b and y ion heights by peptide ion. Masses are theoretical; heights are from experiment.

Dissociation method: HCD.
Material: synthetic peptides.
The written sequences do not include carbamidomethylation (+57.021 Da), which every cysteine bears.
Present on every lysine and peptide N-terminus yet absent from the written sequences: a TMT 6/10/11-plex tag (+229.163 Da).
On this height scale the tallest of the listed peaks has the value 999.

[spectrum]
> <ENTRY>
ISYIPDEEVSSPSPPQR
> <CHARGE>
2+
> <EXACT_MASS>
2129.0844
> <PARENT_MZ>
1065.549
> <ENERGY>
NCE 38
m/z,I(rel),ion
1787.845,50,y16
1537.749,80,y14
1424.665,589,y13
1212.585,330,y11
1176.599,60,b8
1083.543,90,y10
954.500,90,y9
918.513,100,b6
855.432,100,y8
768.400,100,y7
706.434,509,b4
681.368,150,y6
593.350,999,b3
497.283,260,y4
430.286,689,b2
343.254,509,b1
175.119,140,y1

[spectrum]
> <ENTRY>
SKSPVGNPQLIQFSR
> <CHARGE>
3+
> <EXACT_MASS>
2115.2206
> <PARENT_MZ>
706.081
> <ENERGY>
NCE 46
m/z,I(rel),ion
1355.743,60,y12
1258.690,20,y11
1159.622,90,y10
1128.678,110,b7
1102.600,40,y9
1014.635,60,b6
988.557,300,y8
957.613,50,b5
900.520,30,y14^2
891.505,150,y7
763.446,340,y6
761.492,190,b3
677.398,120,b9^2
674.460,180,b2
650.362,330,y5
613.369,110,b8^2
564.843,999,b7^2
537.278,320,y4
507.821,420,b6^2
479.310,320,b5^2
429.776,90,b4^2
409.219,210,y3
381.250,629,b3^2
337.734,180,b2^2
317.202,280,b1
262.151,170,y2
175.119,669,y1

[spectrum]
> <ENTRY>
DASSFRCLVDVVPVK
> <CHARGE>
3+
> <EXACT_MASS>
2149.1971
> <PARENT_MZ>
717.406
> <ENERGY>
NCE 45
m/z,I(rel),ion
1578.815,10,b12
1479.746,30,b11
1380.678,240,b10
1053.499,20,b7
903.511,20,y14^2
893.468,70,b6
885.561,20,y6
789.911,10,b12^2
770.534,40,y5
740.377,100,b11^2
737.367,150,b5
690.843,999,b10^2
671.465,110,y4
633.329,50,b9^2
590.298,290,b4
583.795,60,b8^2
572.397,819,y3
527.253,70,b7^2
503.266,150,b3
475.344,160,y2
447.238,140,b6^2
416.234,70,b2
376.276,679,y1
345.197,260,b1
286.702,20,y3^2

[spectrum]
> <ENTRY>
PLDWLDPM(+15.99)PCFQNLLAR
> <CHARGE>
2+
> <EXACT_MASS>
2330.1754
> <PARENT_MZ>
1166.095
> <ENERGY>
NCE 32
m/z,I(rel),ion
1776.856,40,y14
1590.777,10,y13
1477.693,30,y12
1362.666,270,y11
1213.612,50,b8
1118.578,120,y9
1066.577,20,b7
969.524,999,b6
861.494,30,y7
854.497,160,b5
741.413,170,b4
714.426,30,y6
586.367,20,y5
555.334,689,b3
472.324,20,y4
440.307,110,b2
359.240,20,y3
246.156,20,y2
175.119,60,y1

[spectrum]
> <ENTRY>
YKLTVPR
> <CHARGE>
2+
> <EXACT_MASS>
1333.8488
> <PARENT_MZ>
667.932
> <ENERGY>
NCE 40
m/z,I(rel),ion
1063.692,200,b5
964.623,350,b4
942.630,120,y6
863.576,200,b3
750.491,220,b2
585.372,130,y5
580.876,50,b6^2
532.349,460,b5^2
482.815,999,b4^2
472.288,110,y4
471.819,30,y6^2
393.234,120,b1
371.240,100,y3
272.172,420,y2
175.119,360,y1

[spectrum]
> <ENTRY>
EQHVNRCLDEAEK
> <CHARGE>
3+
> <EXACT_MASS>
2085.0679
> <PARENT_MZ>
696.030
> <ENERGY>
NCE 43
m/z,I(rel),ion
1093.540,136,y7
864.438,222,y12^2
855.907,123,b12^2
837.442,99,b5
820.425,271,y5
800.409,123,y11^2
791.386,99,b11^2
755.867,86,b10^2
731.880,86,y10^2
723.399,296,b4
705.398,530,y4
691.346,691,b9^2
682.346,62,y9^2
625.324,148,y8^2
624.330,654,b3
576.355,345,y3
505.318,308,y2
497.275,160,b6^2
487.271,641,b2
419.224,234,b5^2
376.276,703,y1
362.203,62,b4^2
359.213,999,b1
312.669,308,b3^2

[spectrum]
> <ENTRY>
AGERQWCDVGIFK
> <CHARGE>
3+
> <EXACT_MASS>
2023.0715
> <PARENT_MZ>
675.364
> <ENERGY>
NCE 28
m/z,I(rel),ion
1067.576,20,y7
907.545,20,y6
862.443,40,y12^2
824.909,50,b12^2
792.518,260,y5
769.411,50,y10^2
751.375,100,b11^2
694.833,120,b10^2
693.450,230,y4
666.322,190,b9^2
643.372,20,b4
636.428,50,y3
616.788,999,b8^2
559.274,40,b7^2
523.344,200,y2
487.271,30,b3
479.259,30,b6^2
386.219,30,b5^2
376.276,110,y1
322.190,60,b4^2
301.207,40,b1
120.081,10,imm. F

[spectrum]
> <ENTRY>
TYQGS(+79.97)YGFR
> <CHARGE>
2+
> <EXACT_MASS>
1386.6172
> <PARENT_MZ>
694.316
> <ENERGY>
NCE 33
m/z,I(rel),ion
679.361,150,b4
622.340,549,b3
542.272,999,y4
494.281,320,b2
379.209,250,y3
331.218,539,b1
322.187,110,y2
175.119,979,y1

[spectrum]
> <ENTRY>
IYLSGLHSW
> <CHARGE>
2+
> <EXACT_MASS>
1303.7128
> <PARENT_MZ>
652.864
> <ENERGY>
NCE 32
m/z,I(rel),ion
1013.598,50,b7
962.473,20,y8
876.539,999,b6
763.455,490,b5
706.434,70,b4
686.326,10,y6
619.402,60,b3
599.294,10,y5
550.819,320,b8^2
507.303,350,b7^2
506.318,60,b2
429.188,130,y3
343.254,70,b1
292.129,80,y2
205.097,40,y1